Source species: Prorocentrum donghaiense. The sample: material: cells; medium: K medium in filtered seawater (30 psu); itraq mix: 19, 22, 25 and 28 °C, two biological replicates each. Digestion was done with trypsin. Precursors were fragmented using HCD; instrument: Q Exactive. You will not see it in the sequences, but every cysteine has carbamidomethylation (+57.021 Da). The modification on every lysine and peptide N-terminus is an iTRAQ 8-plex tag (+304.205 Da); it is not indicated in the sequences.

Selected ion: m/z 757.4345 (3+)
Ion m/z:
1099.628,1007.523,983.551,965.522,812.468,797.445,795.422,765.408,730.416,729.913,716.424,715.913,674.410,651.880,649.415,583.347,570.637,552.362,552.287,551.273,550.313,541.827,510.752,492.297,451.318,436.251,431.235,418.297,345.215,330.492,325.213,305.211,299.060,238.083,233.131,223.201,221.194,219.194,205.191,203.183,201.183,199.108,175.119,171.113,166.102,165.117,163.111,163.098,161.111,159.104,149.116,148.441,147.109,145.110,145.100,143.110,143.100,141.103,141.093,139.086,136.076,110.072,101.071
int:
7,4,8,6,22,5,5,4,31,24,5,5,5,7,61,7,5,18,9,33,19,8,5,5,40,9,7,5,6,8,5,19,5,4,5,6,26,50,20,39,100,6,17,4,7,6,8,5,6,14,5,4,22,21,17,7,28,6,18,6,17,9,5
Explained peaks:
- 101.07: imm Q
- 136.08: imm Y
- 305.21: intact tag
- 325.21: y3++
- 436.25: b1+
- 451.32: y1+
- 492.30: b3++
- 541.83: b4++
- 551.27: b2+
- 552.36: y2+
- 583.35: b5-H2O++
- 649.42: y3+
- 729.91: b7++
- 730.42: b7++ 13C
- 812.47: y4+
Peptide matches:
- MDKVTFQYPTK [confident]
PTMs: only the fixed ones
Chemical formula: C83[13C]21H168N23[15N]3O27S
Monoisotopic mass: 2269.2909 Da
Precursor mass error: -4.0 ppm
Bond coverage: 8 of 10
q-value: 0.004
Observed mass: 2269.282 Da